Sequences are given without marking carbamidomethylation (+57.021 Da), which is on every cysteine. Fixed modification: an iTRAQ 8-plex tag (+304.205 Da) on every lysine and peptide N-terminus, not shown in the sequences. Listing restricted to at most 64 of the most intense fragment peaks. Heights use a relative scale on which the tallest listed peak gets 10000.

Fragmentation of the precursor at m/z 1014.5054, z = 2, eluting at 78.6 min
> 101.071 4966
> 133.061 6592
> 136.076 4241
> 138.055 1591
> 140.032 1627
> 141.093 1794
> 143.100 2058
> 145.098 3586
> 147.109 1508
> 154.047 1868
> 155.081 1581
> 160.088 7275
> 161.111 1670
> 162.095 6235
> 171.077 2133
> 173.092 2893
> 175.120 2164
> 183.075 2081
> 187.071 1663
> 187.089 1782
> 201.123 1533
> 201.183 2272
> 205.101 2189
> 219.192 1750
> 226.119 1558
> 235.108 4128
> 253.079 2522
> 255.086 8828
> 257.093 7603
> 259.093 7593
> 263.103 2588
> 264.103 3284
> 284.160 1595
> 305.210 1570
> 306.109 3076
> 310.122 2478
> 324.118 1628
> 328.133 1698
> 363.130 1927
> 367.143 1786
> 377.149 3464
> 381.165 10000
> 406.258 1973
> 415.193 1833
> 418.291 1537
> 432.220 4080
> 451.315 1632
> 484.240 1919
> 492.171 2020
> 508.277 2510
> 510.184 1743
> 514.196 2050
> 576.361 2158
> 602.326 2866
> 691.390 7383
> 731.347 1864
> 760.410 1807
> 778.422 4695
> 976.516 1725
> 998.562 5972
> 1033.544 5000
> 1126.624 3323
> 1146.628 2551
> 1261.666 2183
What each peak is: y1 at 133.061 | b1 at 406.258 | b3 at 576.361 | b4 at 691.390 | b5 at 778.422 | b7 at 976.516 | b8 at 1033.544 | b9 at 1146.628 | b10 at 1261.666 | y2-NH3 at 187.071 | b5-H2O at 760.410 | cleaved tag at 305.210
Top candidate: TGLDSPTGIDFSDITAN (0.99)
Modified residues: only the fixed ones
Molecular formula: C80[13C]7H138N21[15N]O33
Theoretical neutral mass: 2027.0002 Da
Backbone bonds with an ion: 9 of 16
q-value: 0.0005
Protein: Fibronectin (FN1, P02751)
Location: 1447-1463
Species: Homo sapiens
Observed mass: 2026.996 Da
Termini: one end was not made by the enzyme
Residues whose order the peaks leave open: G2-L3, P6-T7, F11-A16

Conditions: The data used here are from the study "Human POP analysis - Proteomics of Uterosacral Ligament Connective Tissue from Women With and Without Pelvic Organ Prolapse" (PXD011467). Species sampled: Homo sapiens. Sample conditions: material: uterosacral ligament connective tissue. Protease used: trypsin. MS instrument: Q Exactive.